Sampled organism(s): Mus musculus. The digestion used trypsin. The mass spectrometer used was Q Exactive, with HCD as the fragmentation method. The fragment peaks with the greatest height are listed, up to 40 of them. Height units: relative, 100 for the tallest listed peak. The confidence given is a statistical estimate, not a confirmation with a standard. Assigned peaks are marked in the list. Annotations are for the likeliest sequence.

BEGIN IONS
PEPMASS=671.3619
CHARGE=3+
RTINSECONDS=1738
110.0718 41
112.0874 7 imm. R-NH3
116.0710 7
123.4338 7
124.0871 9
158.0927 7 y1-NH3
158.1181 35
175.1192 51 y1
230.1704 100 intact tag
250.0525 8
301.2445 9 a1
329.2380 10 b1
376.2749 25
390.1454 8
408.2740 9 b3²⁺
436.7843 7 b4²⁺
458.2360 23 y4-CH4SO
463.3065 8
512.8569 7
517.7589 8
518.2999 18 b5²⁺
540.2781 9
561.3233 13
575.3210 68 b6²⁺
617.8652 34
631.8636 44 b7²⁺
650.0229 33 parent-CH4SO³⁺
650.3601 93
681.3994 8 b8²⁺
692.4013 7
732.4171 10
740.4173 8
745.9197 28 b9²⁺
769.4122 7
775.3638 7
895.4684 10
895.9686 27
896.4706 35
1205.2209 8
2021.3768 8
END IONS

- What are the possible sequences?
  [TMT6plex]-VK[TMT6plex]EGM[Dioxidation]NIVEAM[Oxidation]ER (90%)

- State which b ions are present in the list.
  b1, b3, b4, b5, b6, b7, b8 and b9.

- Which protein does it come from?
  Peptidyl-prolyl cis-trans isomerase A (Ppia, P17742), residues 132 to 144.

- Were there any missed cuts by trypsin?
  Cleavage did not occur after K2; the total is 1.